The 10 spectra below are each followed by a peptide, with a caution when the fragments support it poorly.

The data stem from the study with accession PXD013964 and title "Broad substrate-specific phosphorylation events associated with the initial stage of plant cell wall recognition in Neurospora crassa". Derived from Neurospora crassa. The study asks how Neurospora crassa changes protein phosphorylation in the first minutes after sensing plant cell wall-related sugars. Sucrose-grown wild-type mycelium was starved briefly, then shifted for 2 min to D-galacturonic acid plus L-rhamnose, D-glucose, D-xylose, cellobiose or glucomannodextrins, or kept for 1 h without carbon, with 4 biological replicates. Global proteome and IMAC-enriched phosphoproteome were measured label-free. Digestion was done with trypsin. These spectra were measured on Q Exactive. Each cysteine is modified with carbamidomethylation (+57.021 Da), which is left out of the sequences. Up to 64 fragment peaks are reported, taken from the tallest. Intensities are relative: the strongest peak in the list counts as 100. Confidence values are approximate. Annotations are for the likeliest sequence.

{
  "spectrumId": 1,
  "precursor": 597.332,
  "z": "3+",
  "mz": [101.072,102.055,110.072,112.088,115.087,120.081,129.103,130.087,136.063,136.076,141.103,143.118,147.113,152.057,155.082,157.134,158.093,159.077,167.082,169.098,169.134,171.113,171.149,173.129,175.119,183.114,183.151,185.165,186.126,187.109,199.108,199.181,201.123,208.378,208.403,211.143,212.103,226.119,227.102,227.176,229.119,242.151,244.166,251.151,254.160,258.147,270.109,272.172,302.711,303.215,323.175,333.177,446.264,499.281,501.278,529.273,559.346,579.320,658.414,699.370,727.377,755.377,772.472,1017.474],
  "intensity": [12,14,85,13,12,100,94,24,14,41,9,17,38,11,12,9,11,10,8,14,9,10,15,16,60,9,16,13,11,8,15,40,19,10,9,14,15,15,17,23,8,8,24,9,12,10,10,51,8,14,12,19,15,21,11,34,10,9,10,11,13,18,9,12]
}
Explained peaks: y1 (147.113); y3 (333.177); y4 (446.264); y5 (559.346); y6 (658.414); b5 (529.273); b9 (1017.474); y1-H2O (129.103); y1-NH3 (130.087); y2-H2O (258.147); a5 (501.278); imm(E) (102.055); imm(R-NH3) (112.088); imm(F) (120.081)
Sequence: RAATEPEFDIVIIGEK picked at isotope +2 (0.90)
Mods: none; Explained intensity: 32%; Organism: Neurospora crassa; Precursor neutral mass: 1788.974 Da (M+2 peak); Order not fixed by the main ion series: R1-E5, P6-D9, G14-E15

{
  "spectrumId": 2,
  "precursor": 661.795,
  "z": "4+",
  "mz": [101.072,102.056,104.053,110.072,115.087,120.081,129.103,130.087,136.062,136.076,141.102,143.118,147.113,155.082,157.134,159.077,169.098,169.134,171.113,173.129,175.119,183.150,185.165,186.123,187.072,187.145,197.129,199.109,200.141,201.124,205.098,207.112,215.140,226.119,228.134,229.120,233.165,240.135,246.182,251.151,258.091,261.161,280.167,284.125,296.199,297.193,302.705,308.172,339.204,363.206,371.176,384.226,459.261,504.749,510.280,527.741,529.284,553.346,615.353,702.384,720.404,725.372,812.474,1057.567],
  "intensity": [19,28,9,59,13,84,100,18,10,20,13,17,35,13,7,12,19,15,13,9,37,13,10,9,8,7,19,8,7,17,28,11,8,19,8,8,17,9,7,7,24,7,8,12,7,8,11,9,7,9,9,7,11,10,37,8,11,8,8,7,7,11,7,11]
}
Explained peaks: y1 (175.119); y4 (510.280); y6 (725.372); y9^2+ (504.749); b10-H3PO4^2+ (527.741); a2 (207.112); internal GEP (284.125); imm(Q) (101.072); imm(E) (102.056); imm(H) (110.072); imm(F) (120.081)
Sequence: SFSHASRPDS[+79.9663]PVTGEPGESQPTHR picked at isotope +1 (0.25) / S[+79.9663]FSHASRPDSPVTGEPGESQPTHR picked at isotope +1 (0.20) / SFS[+79.9663]HASRPDSPVTGEPGESQPTHR picked at isotope +1 (0.05) / SFSHAS[+79.9663]RPDSPVTGEPGESQPTHR picked at isotope +1 (0.05)
Precursor neutral mass: 2643.151 Da (M+1 peak)

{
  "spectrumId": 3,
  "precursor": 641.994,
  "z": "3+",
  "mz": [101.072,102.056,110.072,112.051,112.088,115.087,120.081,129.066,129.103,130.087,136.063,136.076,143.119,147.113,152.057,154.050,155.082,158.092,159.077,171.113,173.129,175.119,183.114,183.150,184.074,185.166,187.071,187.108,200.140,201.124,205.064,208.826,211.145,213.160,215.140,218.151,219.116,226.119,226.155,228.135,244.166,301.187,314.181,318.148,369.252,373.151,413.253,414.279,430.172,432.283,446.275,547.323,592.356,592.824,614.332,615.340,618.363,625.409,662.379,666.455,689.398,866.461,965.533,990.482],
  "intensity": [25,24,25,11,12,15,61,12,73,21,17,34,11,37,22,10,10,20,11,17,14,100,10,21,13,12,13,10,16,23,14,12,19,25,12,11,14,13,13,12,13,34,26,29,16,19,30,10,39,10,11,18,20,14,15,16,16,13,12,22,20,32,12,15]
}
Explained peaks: y1 (175.119); y4 (446.275); y5 (547.323); y6 (618.363); y7 (689.398); y10 (990.482); y1-NH3 (158.092); a1 (101.072); imm(E) (102.056); imm(R-NH3) (112.088); imm(F) (120.081)
Sequence: QFLSTNLQDGEAATGTLR picked at isotope +2 (0.90)
Mods: none; Explained intensity: 25%; Organism: Neurospora crassa; Precursor neutral mass: 1922.960 Da (M+2 peak); Order not fixed by the main ion series: Q1-Q8, D9-E11, G15-L17

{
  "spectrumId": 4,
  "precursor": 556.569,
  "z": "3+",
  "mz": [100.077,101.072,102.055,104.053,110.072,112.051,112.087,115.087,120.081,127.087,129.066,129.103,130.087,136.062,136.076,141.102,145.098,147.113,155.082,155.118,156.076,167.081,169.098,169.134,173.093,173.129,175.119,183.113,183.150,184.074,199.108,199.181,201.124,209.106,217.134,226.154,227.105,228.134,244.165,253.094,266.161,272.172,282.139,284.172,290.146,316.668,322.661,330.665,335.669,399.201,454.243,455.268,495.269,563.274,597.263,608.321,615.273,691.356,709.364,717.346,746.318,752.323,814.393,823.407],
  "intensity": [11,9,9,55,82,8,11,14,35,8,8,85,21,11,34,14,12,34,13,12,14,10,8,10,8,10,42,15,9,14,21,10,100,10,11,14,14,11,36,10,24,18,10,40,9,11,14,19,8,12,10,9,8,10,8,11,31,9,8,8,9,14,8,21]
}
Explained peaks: y1 (147.113); y2 (284.172); y3 (399.201); y5 (615.273); y6 (746.318); y1-H2O (129.103); y1-NH3 (130.087); y2-H2O (266.161); y5-H2O (597.263); b4-H3PO4 (454.243); b6-H3PO4 (608.321); b7-H3PO4 (709.364); b8-H3PO4 (823.407); a2 (201.124); imm(E) (102.055); imm(M) (104.053); imm(H) (110.072); imm(R-NH3) (112.087)
Sequence: DLS[+79.9663]RPGTNMSEDHK picked at isotope +1 (0.90) / DLSRPGT[+79.9663]NMSEDHK picked at isotope +1 (0.10)
Mods: phosphorylation on S3; Explained intensity: 48%; Organism: Neurospora crassa; Precursor neutral mass: 1666.685 Da (M+1 peak); Order not fixed by the main ion series: D1-N8, S10-E11

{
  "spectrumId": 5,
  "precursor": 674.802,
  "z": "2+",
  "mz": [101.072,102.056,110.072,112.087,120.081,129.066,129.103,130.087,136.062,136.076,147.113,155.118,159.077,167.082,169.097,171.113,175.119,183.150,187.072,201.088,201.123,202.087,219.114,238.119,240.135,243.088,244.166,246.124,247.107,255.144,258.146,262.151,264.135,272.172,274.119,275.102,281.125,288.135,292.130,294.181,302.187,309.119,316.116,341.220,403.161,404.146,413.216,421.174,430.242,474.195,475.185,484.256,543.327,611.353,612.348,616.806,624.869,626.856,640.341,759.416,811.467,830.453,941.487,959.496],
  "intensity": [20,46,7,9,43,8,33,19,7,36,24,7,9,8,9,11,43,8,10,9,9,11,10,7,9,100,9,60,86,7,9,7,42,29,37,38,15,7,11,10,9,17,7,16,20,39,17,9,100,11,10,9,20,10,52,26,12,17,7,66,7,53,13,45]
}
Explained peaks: y1 (175.119); y2 (262.151); y4 (430.242); y5 (543.327); b2 (292.130); b3 (421.174); y4-NH3 (413.216); y6-H3PO4 (612.348); y7-H3PO4 (759.416); y8-H3PO4 (830.453); y9-H3PO4 (959.496); b2-H2O (274.119); b2-NH3 (275.102); b3-H2O (403.161); b3-NH3 (404.146); b4-H2O (474.195); b4-NH3 (475.185); a1 (101.072); a2 (264.135); internal AS (159.077); internal PA (169.097); internal EA (201.088); internal AF (219.114); imm(E) (102.056); imm(R-NH3) (112.087); imm(F) (120.081); imm(Y) (136.076)
Sequence: QYEAFS[+79.9663]LPASR (0.99)
Mods: phosphorylation on S6; Explained intensity: 55%; Organism: Neurospora crassa; Precursor neutral mass: 1347.589 Da; Cleavage: one end was not made by the enzyme; Order not fixed by the main ion series: Q1-Y2, A4-S6, P8-A9

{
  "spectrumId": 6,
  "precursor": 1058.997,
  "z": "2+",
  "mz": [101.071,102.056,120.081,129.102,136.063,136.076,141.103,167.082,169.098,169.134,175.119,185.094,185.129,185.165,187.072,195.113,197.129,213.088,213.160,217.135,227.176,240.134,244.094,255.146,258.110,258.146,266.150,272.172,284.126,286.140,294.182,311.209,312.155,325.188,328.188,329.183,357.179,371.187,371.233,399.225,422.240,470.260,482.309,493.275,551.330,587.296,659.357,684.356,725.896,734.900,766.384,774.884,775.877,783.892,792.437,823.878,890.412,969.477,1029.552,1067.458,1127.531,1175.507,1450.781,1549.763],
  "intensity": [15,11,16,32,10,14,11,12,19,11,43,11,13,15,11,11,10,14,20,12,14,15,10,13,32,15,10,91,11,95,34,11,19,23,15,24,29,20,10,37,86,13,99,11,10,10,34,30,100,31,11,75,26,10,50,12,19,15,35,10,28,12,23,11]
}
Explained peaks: y1 (175.119); y2 (272.172); y4 (482.309); y8 (890.412); y15^2+ (823.878); b2 (187.072); b3 (286.140); b4 (399.225); b5 (470.260); y2-NH3 (255.146); y5-H3PO4 (551.330); y8-H3PO4 (792.437); y11-H3PO4 (1127.531); y15-H3PO4^2+ (774.884); a3 (258.146); internal APP (266.150); internal PPV (294.182); internal PVQ (325.188); internal DVL (328.188); internal PPVQ (422.240); internal PVQPA (493.275); imm(Q) (101.071)
Sequence: ADVLAPPVQPAS[+79.9663]PSGS[+79.9663]PLPR picked at isotope +1 (0.95)
Mods: phosphorylation on S12 and phosphorylation on S16; Explained intensity: 50%; Organism: Neurospora crassa; Precursor neutral mass: 2115.979 Da (M+1 peak); Order not fixed by the main ion series: A1-D2, P6-S12, P13-S16, P17-L18

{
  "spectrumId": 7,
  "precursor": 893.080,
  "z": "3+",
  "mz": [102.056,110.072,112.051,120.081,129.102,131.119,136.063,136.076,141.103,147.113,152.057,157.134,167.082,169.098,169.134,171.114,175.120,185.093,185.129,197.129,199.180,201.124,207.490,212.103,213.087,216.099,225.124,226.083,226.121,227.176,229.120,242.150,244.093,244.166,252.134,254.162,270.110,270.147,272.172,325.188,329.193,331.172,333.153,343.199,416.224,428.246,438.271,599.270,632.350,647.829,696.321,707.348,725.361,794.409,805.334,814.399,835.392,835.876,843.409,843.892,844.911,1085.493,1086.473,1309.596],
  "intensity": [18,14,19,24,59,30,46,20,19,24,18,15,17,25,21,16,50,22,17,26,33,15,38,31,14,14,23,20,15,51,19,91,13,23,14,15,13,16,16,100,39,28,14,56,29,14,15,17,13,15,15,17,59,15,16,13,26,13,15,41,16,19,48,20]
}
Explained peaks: y1 (175.120); y3 (329.193); y4 (416.224); y7 (725.361); b2 (242.150); b3 (343.199); y7-H2O (707.348); y13-H3PO4 (1309.596); b2-NH3 (225.124); b3-H2O (325.188); b4-H2O (438.271); internal PAT-H2O (252.134); internal PAT (270.147); internal PATEEA (599.270); imm(E) (102.056)
Sequence: LQTIPATEEASKPSGMET[+79.9663]PPDSPGR picked at isotope +1 (0.80)
Precursor neutral mass: 2676.218 Da (M+1 peak)

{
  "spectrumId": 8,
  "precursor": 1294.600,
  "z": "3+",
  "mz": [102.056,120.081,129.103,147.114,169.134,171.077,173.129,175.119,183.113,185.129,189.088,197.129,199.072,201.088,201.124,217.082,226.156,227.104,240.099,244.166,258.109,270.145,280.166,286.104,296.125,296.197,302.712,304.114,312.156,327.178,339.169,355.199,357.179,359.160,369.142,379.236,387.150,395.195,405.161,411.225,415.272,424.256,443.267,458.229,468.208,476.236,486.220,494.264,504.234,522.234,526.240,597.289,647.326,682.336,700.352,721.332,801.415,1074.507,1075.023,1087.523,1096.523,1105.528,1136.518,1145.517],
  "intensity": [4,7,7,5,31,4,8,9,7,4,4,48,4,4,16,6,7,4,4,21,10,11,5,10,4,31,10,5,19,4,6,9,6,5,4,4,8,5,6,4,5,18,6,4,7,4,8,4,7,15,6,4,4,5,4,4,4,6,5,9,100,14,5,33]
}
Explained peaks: y1 (147.114); y2 (244.166); y4 (522.234); y6 (721.332); b2 (201.124); b5 (504.234); b7 (700.352); y1-H2O (129.103); y2-H2O (226.156); y4-H3PO4 (424.256); b2-H2O (183.113); b3-H2O (270.145); b4-H2O (357.179); b5-H2O (486.220); b7-H2O (682.336); a2 (173.129); a5 (476.236); internal GEA-H2O (240.099); internal GEA (258.109); internal SSE-H2O (286.104); internal PVV (296.197); internal SSE (304.114); internal PVD (312.156); internal TGEA (359.160); internal TSSE (405.161); internal PVDV (411.225); internal PVVF (443.267); internal PVDVDA (597.289); imm(E) (102.056); imm(F) (120.081)
Sequence: VTSSEPVVFTGEAPVDVDATSFFFKDEEEAQPT[+79.9663]PK picked at isotope +1 (0.60)
Precursor neutral mass: 3880.778 Da (M+1 peak)

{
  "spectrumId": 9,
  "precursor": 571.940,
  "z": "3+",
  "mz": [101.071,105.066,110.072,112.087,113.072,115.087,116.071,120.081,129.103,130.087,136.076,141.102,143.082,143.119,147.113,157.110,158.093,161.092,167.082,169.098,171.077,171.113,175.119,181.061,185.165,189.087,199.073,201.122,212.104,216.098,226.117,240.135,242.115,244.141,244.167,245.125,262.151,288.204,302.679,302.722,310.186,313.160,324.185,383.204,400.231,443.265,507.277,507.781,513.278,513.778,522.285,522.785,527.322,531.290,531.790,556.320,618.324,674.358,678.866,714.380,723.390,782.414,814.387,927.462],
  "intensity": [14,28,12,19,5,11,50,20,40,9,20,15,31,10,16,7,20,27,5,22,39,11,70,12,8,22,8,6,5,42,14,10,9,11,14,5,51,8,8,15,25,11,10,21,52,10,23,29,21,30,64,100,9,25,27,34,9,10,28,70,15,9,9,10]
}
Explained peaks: y1 (175.119); y3 (400.231); y5 (556.320); b2 (189.087); y1-H2O (157.110); y1-NH3 (158.093); y3-NH3 (383.204); y13-H3PO4^2+ (678.866); y14-H3PO4^2+ (714.380); b2-H2O (171.077); b3-H2O (242.115); a2 (161.092); imm(Q) (101.071); imm(R-NH3) (112.087); imm(Y) (136.076)
Sequence: STAGNRYS[+79.9663]AGLGVPQR (0.60)
Precursor neutral mass: 1712.798 Da

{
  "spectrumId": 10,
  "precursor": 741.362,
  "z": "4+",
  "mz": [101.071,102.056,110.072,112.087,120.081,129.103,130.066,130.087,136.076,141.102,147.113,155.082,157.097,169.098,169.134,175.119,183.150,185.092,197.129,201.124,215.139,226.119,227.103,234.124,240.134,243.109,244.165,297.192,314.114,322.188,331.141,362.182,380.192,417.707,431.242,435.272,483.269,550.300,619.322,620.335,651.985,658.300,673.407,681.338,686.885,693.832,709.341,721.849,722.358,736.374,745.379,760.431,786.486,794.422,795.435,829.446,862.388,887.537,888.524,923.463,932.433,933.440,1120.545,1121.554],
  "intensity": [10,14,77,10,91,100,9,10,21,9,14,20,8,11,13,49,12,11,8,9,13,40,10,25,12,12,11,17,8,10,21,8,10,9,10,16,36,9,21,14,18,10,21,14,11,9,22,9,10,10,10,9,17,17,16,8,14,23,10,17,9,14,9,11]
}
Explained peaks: y1 (147.113); y5 (673.407); y6 (786.486); y7 (887.537); y22^3+ (794.422); b7^2+ (417.707); b12^2+ (658.300); b13^2+ (693.832); y1-H2O (129.103); y1-NH3 (130.087); y7-H2O^2+ (435.272); y13-NH3^2+ (736.374); b2-NH3^2+ (120.081); b5-H3PO4 (483.269); b6-NH3^2+ (331.141); b15-H3PO4^2+ (745.379); b19-H3PO4^2+ (932.433); internal PAA (240.134); imm(Q) (101.071); imm(E) (102.056); imm(R-NH3) (112.087)
Sequence: RVGTS[+79.9663]PRPESPAASNSGDDLTIEQLRK picked at isotope +1 (0.65) / RVGT[+79.9663]SPRPESPAASNSGDDLTIEQLRK picked at isotope +1 (0.10) / RVGT[+79.9663]SPRPESPAASN[+0.9840]SGDDLTIEQLRK (0.10) / RVGTSPRPES[+79.9663]PAASNSGDDLTIEQLRK picked at isotope +1 (0.05)
Organism: Neurospora crassa; Precursor neutral mass: 2961.419 Da (M+1 peak)